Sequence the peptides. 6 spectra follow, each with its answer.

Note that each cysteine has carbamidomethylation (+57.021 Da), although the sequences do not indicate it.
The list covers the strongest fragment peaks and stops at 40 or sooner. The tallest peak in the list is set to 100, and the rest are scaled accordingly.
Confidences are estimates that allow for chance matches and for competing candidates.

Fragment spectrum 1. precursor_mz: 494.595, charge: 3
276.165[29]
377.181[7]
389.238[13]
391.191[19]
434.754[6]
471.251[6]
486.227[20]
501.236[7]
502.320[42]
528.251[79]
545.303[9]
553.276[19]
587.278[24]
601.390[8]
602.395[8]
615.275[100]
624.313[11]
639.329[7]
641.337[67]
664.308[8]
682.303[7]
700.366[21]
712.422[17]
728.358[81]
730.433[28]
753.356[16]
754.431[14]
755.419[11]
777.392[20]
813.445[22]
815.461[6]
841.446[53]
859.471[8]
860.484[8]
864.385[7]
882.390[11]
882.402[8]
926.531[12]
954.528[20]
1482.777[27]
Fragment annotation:
276.17,y2
391.19,y3
528.25,y4
641.34,y5
754.43,y6
486.23,b4
615.28,b5
728.36,b6
841.45,b7
954.53,b8
624.31,y5-17
587.28,a5
700.37,a6
813.45,a7
926.53,a8
Likeliest peptide: RAEEELLLHDTR (0.99)
Share of listed intensity explained: 64%
Cleavages seen: 7 of 11

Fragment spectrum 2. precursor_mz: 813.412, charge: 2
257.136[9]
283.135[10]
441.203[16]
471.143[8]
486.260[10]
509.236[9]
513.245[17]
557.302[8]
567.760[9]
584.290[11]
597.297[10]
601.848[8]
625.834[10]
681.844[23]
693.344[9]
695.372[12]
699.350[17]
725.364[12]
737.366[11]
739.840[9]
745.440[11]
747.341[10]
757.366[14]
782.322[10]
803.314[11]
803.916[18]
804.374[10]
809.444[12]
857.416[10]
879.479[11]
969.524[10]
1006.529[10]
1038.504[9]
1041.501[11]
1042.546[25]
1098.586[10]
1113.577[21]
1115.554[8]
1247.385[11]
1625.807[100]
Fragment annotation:
879.48,y7
1042.55,y8
1113.58,y9
557.30,y9^2
699.35,y11^2
513.25,b4
584.29,b5
747.34,b6
Likeliest peptide: LDFHAYAIFLMER (0.90)
Share of listed intensity explained: 21%
Cleavages seen: 4 of 12

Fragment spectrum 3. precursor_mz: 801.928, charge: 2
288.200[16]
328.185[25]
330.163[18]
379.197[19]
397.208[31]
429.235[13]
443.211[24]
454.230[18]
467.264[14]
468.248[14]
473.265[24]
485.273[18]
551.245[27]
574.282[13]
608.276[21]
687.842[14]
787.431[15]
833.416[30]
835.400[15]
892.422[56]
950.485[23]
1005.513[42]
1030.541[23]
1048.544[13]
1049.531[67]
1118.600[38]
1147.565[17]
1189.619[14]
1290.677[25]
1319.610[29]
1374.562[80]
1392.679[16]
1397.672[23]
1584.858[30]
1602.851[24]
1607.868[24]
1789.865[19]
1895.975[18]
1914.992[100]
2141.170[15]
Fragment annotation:
551.25,y5
892.42,y8
1005.51,y9
1118.60,y10
1189.62,y11
1290.68,y12
485.27,b5
397.21,b4-17
467.26,b5-18
468.25,b5-17
1602.85,p
Likeliest peptide: QAITALLNVQSGMEK (0.90)
Share of listed intensity explained: 28%
Cleavages seen: 6 of 14

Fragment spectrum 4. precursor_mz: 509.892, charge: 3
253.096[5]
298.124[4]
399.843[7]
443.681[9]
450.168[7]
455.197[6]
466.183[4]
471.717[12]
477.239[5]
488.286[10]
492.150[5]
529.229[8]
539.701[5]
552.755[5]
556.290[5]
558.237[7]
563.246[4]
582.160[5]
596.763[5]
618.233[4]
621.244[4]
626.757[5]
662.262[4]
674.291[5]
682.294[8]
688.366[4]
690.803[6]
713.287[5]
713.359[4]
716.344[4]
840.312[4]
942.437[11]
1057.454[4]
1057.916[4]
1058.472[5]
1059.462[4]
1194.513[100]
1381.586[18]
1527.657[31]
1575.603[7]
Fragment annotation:
942.44,y7
471.72,y7^2
1057.45,y8
529.23,y8^2
1194.51,y9
690.80,y10^2
682.29,y10-17^2
1527.66,p
Likeliest peptide: FWHDTCFRCAK (0.90)
Share of listed intensity explained: 50%
Cleavages seen: 4 of 10

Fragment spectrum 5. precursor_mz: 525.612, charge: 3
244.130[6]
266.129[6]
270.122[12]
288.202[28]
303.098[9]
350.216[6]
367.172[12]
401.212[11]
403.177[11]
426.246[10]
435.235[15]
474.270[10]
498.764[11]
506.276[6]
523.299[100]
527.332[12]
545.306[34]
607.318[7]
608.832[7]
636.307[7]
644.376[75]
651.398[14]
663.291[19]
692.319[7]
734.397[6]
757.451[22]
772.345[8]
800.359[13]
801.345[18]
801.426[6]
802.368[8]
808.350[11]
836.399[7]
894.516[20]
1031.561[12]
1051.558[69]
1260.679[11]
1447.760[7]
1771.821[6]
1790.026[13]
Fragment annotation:
288.20,y2
474.27,y4
545.31,y5
644.38,y6
757.45,y7
894.52,y8
1031.56,y9
1260.68,y11
663.29,b5-18
800.36,b6-18
801.35,b6-17
350.22,int(HLV)
367.17,int(TQH)
Likeliest peptide: QWTQHHLVAADIR (0.99)
Share of listed intensity explained: 42%
Cleavages seen: 8 of 12

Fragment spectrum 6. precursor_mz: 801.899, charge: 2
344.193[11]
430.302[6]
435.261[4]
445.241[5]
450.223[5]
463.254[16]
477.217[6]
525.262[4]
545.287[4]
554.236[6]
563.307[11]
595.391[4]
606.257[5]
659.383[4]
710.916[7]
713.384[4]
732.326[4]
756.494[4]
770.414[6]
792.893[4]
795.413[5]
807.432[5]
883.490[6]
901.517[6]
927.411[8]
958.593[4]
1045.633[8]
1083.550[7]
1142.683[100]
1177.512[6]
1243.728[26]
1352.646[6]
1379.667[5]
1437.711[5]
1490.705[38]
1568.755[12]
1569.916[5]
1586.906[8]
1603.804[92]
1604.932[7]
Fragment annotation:
450.22,y4
563.31,y5
807.43,y7
1352.65,y12
554.24,b5
927.41,b8
792.89,p-18^2
Likeliest peptide: LHGDMLEMILSSEK (0.90)
Share of listed intensity explained: 10%
Cleavages seen: 6 of 13

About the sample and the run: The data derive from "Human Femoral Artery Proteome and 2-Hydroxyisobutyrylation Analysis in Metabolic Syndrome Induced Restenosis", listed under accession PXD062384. The specimen is from Homo sapiens. Cleaved with trypsin. These spectra were measured on timsTOF Pro. These are deconvoluted peaks, so an ion of higher charge, the precursor included, can appear at its 1+ m/z.